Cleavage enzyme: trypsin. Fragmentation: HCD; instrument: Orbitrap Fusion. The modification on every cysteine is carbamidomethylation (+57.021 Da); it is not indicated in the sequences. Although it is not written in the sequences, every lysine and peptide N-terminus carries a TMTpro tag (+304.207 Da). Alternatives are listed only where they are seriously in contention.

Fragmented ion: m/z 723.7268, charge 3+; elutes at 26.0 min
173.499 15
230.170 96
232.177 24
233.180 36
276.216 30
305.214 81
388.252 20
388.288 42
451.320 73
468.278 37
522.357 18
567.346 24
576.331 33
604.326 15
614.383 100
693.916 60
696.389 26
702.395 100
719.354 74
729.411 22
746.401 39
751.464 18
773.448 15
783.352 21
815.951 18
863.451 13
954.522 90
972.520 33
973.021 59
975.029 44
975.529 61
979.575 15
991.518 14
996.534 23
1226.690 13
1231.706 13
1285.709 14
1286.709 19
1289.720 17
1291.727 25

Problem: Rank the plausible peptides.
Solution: M[+15.9949]SEDKPQDYK
Confidence: 0.99

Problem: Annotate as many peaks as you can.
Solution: 614.38 = y2; 702.40 = precursor-CH4SO+++; 954.52 = y5; 305.21 = intact tag; 719.35 = b4-CH4SO; 451.32 = y1; 693.92 = y6++; 729.41 = y3; 783.35 = b4; 815.95 = y8++; 773.45 = internal DKPQ; 604.33 = b3-CH4SO

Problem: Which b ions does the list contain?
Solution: b4.

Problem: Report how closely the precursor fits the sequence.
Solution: The theoretical m/z is 723.7274, which gives an error of -0.9 ppm.

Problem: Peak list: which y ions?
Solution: y1, y2, y3, y5, y6 and y8.